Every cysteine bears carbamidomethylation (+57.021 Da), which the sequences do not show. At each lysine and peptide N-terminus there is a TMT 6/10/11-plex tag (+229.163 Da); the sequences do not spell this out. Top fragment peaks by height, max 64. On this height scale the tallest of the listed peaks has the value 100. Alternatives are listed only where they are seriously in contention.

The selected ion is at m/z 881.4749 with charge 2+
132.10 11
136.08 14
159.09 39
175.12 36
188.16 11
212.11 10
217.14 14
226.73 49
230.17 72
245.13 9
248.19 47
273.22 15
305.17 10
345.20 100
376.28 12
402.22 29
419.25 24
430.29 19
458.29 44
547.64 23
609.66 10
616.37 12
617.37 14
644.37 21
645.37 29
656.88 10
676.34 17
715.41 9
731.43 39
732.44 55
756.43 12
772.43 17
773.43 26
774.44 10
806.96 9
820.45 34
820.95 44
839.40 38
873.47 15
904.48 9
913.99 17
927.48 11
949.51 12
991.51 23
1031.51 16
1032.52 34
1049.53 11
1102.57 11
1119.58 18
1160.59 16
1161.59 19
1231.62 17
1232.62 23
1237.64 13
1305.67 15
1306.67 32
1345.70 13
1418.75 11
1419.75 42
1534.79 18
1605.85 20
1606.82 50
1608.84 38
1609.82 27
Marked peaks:
159.09: immonium W
175.12: y1
230.17: whole tag
305.17: y2-NH3
345.20: b1
402.22: y3-NH3
419.25: y3
430.29: a2
458.29: b2
616.37: a3
644.37: b3
731.43: y6
772.43: b4
1031.51: b7
Top candidate: DLWQSGDQALPFR - secure
Chemical formula: C77[13C]4H121N20[15N]O23
Calculated mass: 1760.9049 Da
Share of listed intensity explained: 31%
Backbone bonds with an ion: 7 of 12
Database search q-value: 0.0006
Observed mass: 1760.935 Da
Residues the ladder does not order: S5-D7, Q8-L10, P11-F12

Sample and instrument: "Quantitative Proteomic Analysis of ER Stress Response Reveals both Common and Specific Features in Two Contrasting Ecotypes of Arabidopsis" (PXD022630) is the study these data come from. Sample organism: Arabidopsis thaliana. Cleavage enzyme: trypsin. Instrument = Q Exactive; fragmentation = HCD.